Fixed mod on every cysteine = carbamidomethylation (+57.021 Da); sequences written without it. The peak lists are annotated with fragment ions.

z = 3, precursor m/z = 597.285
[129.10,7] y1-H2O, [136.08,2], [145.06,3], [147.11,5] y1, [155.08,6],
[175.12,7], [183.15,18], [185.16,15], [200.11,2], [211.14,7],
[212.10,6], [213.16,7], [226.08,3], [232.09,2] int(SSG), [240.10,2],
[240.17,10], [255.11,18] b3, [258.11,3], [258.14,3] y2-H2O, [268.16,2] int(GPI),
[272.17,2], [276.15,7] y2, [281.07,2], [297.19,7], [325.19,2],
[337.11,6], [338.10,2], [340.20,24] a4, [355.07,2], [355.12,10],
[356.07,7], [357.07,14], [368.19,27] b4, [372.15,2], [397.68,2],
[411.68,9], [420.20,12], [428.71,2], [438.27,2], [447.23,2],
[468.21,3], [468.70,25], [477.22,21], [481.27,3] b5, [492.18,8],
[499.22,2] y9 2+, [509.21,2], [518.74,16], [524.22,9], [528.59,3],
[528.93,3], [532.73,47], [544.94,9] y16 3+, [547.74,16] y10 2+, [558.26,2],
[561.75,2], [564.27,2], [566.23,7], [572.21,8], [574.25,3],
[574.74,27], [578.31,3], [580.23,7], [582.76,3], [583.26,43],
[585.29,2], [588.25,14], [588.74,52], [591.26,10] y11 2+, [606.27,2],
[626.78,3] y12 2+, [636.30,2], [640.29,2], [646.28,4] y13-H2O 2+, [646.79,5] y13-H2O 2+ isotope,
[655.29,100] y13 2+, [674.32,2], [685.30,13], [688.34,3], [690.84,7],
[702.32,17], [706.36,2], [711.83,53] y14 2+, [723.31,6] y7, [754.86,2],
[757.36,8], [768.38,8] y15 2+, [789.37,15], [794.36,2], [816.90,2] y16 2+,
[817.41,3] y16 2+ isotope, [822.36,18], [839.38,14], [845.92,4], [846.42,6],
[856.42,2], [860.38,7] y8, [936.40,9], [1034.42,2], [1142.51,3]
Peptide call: [+43.0058]-GGPILGASPHHSSSGEEK (99%)
Modifications: carbamylation on the N-terminus
Elemental formula: C74H116N24O28
Calculated mass: 1788.8391 Da
Explained intensity: 34%
Protein match: Rab11 family-interacting protein 5 (RAB11FIP5, Q9BXF6)
Residues: 487-504
Organism: Homo sapiens

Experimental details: The sample under study is from Homo sapiens. Conditions of this sample: strain: U2OS; extract: His10-SUMO-2 conjugate purification (denaturing). Peptides were produced with trypsin as the protease. The technique used to fragment the peptides was HCD.